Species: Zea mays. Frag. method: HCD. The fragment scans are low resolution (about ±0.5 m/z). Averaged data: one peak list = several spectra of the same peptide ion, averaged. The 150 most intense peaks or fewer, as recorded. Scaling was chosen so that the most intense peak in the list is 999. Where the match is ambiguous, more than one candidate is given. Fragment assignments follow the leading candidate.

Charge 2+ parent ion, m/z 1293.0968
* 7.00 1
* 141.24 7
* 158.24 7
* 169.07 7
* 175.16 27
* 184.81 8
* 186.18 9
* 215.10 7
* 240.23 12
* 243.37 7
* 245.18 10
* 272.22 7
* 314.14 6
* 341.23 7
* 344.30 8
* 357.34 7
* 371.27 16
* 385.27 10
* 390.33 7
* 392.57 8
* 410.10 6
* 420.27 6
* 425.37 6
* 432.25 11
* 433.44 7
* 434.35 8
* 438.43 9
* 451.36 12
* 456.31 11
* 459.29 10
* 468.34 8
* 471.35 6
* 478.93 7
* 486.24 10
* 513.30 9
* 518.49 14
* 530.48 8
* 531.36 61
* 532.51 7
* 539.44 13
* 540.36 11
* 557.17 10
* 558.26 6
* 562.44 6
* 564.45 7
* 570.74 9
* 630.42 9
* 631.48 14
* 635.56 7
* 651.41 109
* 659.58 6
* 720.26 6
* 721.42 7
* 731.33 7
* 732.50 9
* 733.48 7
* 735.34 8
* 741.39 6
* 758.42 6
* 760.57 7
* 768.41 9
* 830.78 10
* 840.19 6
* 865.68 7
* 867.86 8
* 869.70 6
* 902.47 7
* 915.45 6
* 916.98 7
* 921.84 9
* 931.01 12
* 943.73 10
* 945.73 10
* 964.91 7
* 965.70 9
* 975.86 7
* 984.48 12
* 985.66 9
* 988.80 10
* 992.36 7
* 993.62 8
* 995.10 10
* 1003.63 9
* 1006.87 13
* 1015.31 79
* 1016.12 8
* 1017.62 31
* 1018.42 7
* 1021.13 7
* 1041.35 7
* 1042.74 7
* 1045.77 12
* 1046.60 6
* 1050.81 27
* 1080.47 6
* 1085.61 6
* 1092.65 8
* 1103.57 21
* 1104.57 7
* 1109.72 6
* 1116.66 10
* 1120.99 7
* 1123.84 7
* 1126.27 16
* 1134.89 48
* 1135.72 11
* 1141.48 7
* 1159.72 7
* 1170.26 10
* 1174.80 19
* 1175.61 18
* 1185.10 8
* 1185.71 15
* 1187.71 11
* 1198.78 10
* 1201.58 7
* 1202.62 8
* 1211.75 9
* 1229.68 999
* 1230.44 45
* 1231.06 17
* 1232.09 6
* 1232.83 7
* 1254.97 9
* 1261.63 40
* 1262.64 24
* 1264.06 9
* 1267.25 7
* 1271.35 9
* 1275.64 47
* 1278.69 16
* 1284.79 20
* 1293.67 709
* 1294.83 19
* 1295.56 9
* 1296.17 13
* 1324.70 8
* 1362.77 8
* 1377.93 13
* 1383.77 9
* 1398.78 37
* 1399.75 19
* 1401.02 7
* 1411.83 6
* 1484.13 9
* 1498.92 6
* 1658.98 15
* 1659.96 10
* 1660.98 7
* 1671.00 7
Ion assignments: y1 = 175.16, y5 = 531.36, y11 = 1103.57, y13 = 1261.63, y14 = 1398.78, y20²⁺ = 1015.31, y21²⁺ = 1050.81, y23²⁺ = 1134.89, y5 iso1 = 532.51, y11 iso1 = 1104.57, y13 iso1 = 1262.64, y14 iso1 = 1399.75
Putative peptide: TDTPAAPASDFLHSATGNANDVGAER
Confidence: secure, 99%
Chemical formula: C107H165N33O42
Bond coverage: 8 of 25